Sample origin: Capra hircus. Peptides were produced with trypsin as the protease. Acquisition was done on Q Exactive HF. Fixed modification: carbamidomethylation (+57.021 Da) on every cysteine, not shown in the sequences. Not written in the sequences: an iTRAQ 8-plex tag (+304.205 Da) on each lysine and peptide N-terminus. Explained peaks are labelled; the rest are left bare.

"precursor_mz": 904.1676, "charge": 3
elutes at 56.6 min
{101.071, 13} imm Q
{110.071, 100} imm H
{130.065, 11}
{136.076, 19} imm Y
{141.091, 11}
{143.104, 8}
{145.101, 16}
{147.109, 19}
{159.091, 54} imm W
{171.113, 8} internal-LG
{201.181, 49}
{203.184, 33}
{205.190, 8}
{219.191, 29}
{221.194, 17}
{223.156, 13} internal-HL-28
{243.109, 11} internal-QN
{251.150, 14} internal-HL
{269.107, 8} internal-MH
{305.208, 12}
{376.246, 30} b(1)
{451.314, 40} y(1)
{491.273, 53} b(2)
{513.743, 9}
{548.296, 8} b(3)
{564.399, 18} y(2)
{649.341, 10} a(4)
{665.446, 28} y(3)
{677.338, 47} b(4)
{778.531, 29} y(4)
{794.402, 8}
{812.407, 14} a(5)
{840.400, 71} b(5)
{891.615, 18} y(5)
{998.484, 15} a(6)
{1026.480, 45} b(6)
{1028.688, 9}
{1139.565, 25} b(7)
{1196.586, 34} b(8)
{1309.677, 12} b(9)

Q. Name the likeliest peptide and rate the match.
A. ADGEYWLGLQNMHLLTLK
Certainty: almost certain, 99%

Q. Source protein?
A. Microfibril-associated glycoprotein 4 (A0A8C2XRV6), residues 186 to 203; the same sequence is also encoded elsewhere (other genes: 2).